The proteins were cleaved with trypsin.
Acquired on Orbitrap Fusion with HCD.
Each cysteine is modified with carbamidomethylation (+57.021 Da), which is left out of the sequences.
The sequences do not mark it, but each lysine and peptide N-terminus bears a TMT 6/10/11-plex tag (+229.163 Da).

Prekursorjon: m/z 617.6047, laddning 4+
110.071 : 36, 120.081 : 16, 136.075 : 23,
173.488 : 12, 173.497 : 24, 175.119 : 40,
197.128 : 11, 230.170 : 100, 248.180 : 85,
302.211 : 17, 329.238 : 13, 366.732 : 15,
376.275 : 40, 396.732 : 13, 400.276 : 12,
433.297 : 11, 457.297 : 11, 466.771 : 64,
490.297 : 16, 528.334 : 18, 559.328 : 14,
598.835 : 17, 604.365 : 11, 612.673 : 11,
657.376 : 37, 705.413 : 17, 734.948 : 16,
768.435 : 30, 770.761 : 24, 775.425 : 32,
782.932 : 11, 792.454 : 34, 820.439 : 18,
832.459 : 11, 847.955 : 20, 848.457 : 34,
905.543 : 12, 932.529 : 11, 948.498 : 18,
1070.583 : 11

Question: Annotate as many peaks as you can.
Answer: 175.119 [y1 +R]; 302.211 [y3^2+ +AK]; 366.732 [y4^2+ +E]; 932.529 [y6 +AE]; 466.771 [y6^2+]; 782.932 [y9^2+ +CKD]; 832.459 [y10^2+ +V]; 329.238 [b1 +V]; 457.297 [b3 +GA]; 604.365 [b4 +F]; 705.413 [b5 +T]; 768.435 [b10^2+]; 120.081 [imm(F)]; 230.170 [intact tag]

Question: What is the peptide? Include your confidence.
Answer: VGAFTVVCKDAEEAKR
Est. probability: 98%